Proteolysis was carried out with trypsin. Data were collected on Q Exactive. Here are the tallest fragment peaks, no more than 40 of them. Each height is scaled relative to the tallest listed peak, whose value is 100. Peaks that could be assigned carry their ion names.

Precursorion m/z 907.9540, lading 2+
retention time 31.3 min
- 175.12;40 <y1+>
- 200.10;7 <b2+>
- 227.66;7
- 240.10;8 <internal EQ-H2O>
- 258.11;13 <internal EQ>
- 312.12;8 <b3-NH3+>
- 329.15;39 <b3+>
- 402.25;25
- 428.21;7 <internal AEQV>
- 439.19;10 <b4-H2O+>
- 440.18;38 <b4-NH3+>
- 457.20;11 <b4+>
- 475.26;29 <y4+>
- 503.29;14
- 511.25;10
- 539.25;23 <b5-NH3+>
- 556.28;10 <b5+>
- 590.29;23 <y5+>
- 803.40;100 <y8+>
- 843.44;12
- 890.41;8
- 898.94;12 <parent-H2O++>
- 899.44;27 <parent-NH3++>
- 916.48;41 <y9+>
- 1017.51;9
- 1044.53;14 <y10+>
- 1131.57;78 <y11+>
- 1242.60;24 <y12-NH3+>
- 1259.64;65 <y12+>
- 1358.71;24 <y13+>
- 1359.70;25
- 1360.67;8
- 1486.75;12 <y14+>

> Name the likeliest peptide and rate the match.
QAEQVQSQIGGVDAQTR
Certainty: 99%

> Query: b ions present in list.
b2, b3, b4 and b5.

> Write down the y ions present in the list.
y1, y4, y5, y8, y9, y10, y11, y12, y13 and y14.

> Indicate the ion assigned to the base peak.
m/z 803.40 is identified as y8+, representing the last 8 residues (GGVDAQTR), charge 1+.